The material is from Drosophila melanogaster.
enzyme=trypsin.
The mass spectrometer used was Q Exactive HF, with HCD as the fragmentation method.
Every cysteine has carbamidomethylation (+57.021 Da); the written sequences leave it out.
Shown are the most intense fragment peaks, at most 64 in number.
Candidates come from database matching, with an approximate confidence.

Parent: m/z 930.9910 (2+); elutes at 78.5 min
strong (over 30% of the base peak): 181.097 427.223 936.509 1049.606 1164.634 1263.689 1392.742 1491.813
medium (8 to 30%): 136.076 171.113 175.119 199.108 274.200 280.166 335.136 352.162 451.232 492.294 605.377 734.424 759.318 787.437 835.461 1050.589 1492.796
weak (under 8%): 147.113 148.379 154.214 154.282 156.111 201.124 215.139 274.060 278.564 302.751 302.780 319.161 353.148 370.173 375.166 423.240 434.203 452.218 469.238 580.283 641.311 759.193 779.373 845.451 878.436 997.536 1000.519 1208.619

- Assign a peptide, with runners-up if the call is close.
  #1 GNPTVEVDLTTELGLFR (99%)

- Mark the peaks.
  y12 = 1392.742 | y10 = 1164.634 | y8 = 936.509 | y11 = 1263.689 | y9 = 1049.606 | y13 = 1491.813 | internal PT-H2O = 181.097 | b4-H2O = 352.162 | internal PT = 199.108 | y7 = 835.461 | y1 = 175.119 | internal LG = 171.113 | b5-H2O = 451.232 | y5 = 605.377 | y4 = 492.294 | y6 = 734.424 | internal TV = 201.124 | internal PTVEVD = 641.311 | b6-H2O = 580.283 | b4 = 370.173 | b5-NH3 = 452.218 | y15 2+ = 845.451 | internal LT = 215.139 | b4-NH3 = 353.148 | b5 = 469.238

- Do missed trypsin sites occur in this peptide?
  No.